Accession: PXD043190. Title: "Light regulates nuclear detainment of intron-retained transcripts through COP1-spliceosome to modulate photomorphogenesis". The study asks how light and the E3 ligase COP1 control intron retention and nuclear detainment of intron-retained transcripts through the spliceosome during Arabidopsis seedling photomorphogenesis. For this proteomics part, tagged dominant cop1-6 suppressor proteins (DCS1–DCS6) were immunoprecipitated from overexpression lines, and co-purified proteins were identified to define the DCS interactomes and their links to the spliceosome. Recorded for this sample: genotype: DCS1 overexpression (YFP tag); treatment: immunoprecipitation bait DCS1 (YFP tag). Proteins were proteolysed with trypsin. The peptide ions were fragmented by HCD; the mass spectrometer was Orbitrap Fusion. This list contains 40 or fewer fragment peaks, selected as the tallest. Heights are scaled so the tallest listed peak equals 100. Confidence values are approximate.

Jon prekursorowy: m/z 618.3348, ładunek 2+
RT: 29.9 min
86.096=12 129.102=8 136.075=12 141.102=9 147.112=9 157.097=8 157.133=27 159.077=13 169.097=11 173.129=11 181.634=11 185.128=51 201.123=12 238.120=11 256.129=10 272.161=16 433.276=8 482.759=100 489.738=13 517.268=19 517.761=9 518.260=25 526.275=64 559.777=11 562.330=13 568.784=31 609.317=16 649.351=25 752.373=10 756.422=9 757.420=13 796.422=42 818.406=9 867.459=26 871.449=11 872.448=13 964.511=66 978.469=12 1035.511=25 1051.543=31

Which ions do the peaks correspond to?
imm. L/I	86.096
y1-H2O	129.102
int. PA-CO	141.102
y1	147.112
a2	157.133
int. AS	159.077
int. PA	169.097
b2	185.128
int. ASP-H2O	238.120
int. ASP	256.129
b3	272.161
y4	433.276
y9++	482.759
y10-H2O++	517.268
y10-NH3++	517.761
y10++	526.275
y6	649.351
y7	796.422
y8	867.459
y9	964.511
y10	1051.543

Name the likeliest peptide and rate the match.
LASPAFSEASKK, probability 99%

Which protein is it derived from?
Calcium sensing receptor, chloroplastic (CAS, Q9FN48), residues 123 to 134; the same sequence is also encoded elsewhere (other genes: 2).

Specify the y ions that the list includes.
y1, y4, y6, y7, y8, y9 and y10.